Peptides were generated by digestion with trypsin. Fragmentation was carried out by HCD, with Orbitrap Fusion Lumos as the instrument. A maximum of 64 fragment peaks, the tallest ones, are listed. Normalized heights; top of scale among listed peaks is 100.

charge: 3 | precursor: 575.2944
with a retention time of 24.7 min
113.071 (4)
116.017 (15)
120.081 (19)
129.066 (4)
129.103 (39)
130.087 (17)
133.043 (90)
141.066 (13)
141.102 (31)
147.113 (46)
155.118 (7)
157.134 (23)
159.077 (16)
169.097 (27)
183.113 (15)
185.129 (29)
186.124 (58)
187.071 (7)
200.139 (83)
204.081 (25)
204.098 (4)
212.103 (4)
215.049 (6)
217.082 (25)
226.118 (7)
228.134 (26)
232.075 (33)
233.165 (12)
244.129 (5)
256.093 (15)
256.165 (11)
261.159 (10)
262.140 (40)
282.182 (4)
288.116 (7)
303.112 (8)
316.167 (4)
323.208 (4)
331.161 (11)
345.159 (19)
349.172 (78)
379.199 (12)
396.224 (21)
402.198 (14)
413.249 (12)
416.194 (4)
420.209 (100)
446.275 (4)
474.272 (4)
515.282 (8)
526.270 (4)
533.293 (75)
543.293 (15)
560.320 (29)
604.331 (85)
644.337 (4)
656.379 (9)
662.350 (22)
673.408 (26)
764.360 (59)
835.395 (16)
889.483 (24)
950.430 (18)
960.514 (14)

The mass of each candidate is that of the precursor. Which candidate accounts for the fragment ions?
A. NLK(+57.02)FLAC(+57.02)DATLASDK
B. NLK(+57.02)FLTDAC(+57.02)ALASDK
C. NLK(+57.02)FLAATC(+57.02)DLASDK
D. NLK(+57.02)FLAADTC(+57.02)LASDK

The answer is NLK(+57.02)FLTDAC(+57.02)ALASDK, option B. The b and y ions that match come to 9 for A, 15 for B, 9 for C and 9 for D.

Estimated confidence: good
Ion assignments:
- 120.081: F immonium
- 129.103: y1-H2O
- 130.087: y1-NH3
- 133.043: C(cam) immonium
- 141.066: int. AS-H2O
- 147.113: y1
- 157.134: int. AL-CO
- 159.077: int. AS
- 185.129: int. AL
- 187.071: int. DA
- 200.139: a2
- 204.081: int. AC(+57.02)-CO
- 217.082: int. TD
- 228.134: b2
- 232.075: int. AC(+57.02)
- 233.165: int. FL-CO
- 244.129: y2-H2O
- 256.165: int. ALA
- 261.159: int. FL
- 262.140: y2
- 303.112: int. AC(+57.02)A
- 331.161: y3-H2O
- 345.159: int. C(+57.02)AL
- 349.172: y3
- 396.224: b3-NH3
- 402.198: y4-H2O
- 413.249: b3
- 416.194: int. AC(+57.02)AL
- 420.209: y4
- 446.275: int. LK(+57.02)F
- 515.282: y5-H2O
- 533.293: y5
- 543.293: b4-NH3
- 560.320: b4
- 604.331: y6
- 656.379: b5-NH3
- 673.408: b5
- 764.360: y7
- 835.395: y8
- 889.483: b7
- 950.430: y9
- 960.514: b8